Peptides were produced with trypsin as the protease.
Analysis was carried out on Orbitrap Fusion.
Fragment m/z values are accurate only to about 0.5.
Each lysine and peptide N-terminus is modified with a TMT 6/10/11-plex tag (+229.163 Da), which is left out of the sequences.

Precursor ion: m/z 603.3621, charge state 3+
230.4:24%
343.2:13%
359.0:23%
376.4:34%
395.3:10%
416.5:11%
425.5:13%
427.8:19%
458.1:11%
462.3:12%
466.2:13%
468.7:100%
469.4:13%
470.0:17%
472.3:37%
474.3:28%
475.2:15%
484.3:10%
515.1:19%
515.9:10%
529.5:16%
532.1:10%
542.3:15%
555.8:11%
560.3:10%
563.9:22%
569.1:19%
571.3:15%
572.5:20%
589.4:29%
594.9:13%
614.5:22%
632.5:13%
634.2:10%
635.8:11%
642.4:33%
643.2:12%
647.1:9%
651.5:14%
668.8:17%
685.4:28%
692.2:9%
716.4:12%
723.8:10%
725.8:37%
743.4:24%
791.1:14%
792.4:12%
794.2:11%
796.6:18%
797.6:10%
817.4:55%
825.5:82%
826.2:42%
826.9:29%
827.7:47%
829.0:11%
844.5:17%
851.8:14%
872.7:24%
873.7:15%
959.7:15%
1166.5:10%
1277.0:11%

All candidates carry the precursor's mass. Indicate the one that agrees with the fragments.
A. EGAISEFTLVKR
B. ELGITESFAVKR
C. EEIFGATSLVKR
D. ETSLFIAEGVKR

Answer: B
Matched b and y ion counts: 6 for A, 15 for B, 6 for C and 5 for D.

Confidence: very high
Marked peaks:
  425.5 y5(2+)
  468.7 y6(2+) +S
  668.8 y10(2+)
  725.8 y11(2+) +L
  484.3 y11(3+)
  472.3 b2 +EL
  642.4 b4 +GI
  743.4 b5 +T
  959.7 b7 +ES
  589.4 b9(2+) +FA
  817.4 b11(2+) +VK
  643.2 b4+i